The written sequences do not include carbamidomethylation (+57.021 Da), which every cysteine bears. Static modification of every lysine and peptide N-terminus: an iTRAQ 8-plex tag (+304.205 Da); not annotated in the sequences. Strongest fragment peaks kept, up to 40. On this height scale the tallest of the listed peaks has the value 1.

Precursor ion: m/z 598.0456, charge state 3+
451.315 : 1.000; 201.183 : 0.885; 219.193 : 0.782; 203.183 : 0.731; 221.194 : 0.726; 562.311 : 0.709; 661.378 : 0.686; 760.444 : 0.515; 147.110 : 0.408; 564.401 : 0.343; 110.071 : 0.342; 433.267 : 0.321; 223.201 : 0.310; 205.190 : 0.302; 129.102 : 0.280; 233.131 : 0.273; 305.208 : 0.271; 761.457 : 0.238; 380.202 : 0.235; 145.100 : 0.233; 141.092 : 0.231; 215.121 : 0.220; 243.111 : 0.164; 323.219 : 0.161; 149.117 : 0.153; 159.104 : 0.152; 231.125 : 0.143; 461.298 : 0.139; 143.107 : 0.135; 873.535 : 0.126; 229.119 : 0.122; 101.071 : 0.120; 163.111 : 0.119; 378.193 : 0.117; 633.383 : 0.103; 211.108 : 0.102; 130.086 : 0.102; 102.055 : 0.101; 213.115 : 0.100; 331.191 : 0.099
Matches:
1. QEVVLNQLIK (confidence 0.90)
Modified residues: only the fixed ones; Elemental formula: C67[13C]14H142N20[15N]2O22; Calculated monoisotopic mass: 1791.1079 Da; Precursor mass error: +3.9 ppm; Share of listed intensity explained: 33%; Backbone bonds with an ion: 7 of 9; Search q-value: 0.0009; Order not shown by the fragments: N6-L8
Assigned peaks:
451.315 : 1.000 <y1>; 201.183 : 0.885 <none>; 219.193 : 0.782 <none>; 203.183 : 0.731 <none>; 221.194 : 0.726 <none>; 562.311 : 0.709 <b2>; 661.378 : 0.686 <b3>; 760.444 : 0.515 <b4>; 147.110 : 0.408 <none>; 564.401 : 0.343 <y2>; 110.071 : 0.342 <none>; 433.267 : 0.321 <b1>; 223.201 : 0.310 <none>; 205.190 : 0.302 <none>; 129.102 : 0.280 <none>; 233.131 : 0.273 <none>; 305.208 : 0.271 <none>; 761.457 : 0.238 <none>; 380.202 : 0.235 <none>; 145.100 : 0.233 <none>; 141.092 : 0.231 <none>; 215.121 : 0.220 <none>; 243.111 : 0.164 <none>; 323.219 : 0.161 <none>; 149.117 : 0.153 <none>; 159.104 : 0.152 <none>; 231.125 : 0.143 <none>; 461.298 : 0.139 <none>; 143.107 : 0.135 <none>; 873.535 : 0.126 <b5>; 229.119 : 0.122 <none>; 101.071 : 0.120 <immonium Q>; 163.111 : 0.119 <none>; 378.193 : 0.117 <none>; 633.383 : 0.103 <a3>; 211.108 : 0.102 <none>; 130.086 : 0.102 <none>; 102.055 : 0.101 <immonium E>; 213.115 : 0.100 <none>; 331.191 : 0.099 <none>

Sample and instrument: The sample was obtained from Capra hircus. Experimental condition: strain: Anhui white goat; material: ovary; itraq mix: prepubertal and pubertal ovaries. The sample was digested using trypsin. Spectrometer: Q Exactive HF.